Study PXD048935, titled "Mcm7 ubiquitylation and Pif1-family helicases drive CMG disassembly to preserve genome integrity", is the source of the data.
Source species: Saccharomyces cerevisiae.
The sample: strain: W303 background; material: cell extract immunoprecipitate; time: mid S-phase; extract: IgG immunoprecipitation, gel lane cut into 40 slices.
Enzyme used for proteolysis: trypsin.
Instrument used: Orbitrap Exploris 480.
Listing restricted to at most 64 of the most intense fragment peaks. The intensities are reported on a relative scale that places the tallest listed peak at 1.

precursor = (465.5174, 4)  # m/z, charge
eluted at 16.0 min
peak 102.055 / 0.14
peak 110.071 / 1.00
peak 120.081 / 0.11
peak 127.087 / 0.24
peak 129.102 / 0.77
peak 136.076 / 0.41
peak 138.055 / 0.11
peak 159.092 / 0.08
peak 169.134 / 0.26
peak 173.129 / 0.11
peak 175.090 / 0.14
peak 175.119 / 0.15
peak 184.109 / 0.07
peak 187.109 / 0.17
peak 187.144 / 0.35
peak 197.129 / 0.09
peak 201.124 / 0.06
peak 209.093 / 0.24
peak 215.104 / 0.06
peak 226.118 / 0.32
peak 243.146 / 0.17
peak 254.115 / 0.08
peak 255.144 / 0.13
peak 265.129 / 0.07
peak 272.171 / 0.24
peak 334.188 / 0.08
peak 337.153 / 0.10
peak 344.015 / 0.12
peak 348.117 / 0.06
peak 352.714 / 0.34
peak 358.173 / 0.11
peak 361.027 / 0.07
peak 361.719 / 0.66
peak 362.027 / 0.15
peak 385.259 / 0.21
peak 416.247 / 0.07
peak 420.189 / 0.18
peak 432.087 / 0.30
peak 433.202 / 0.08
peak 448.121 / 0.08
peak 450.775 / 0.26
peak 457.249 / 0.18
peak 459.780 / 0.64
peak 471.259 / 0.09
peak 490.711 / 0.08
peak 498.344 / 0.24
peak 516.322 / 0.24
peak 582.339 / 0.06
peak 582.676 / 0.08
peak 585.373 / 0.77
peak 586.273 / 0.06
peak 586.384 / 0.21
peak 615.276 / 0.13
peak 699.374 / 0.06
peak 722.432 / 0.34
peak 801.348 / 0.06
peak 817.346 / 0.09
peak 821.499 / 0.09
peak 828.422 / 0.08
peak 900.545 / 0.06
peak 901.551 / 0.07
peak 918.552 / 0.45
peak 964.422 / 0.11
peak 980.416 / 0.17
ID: NKDVENKIPVHSIIPR [high, 99%]
Modifications: none
Calculated monoisotopic mass: 1858.0425 Da
Precursor mass error: -1.1 ppm
Explained peaks: 175.12 -> y1+; 272.17 -> y2+; 385.26 -> y3+; 498.34 -> y4+; 585.37 -> y5+; 722.43 -> y6+; 361.72 -> y6++; 821.50 -> y7+; 918.55 -> y8+; 459.78 -> y8++; 516.32 -> y9++; 582.34 -> y15+++; 243.15 -> b2+; 358.17 -> b3+; 457.25 -> b4+; 828.42 -> b7+; 471.26 -> b8++; 255.14 -> y2-NH3+; 352.71 -> y6-H2O++; 900.55 -> y8-H2O+; 450.78 -> y8-H2O++; 226.12 -> b2-NH3+; 169.13 -> internal PV-CO; 173.13 -> internal SI-CO; 187.11 -> internal DV-CO; 197.13 -> internal PV; 201.12 -> internal SI; 215.10 -> internal DV; 334.19 -> internal PVH; 102.06 -> immonium E; 110.07 -> immonium H; 582.68 -> y15+++ 13C; 901.55 -> y8-H2O+ 13C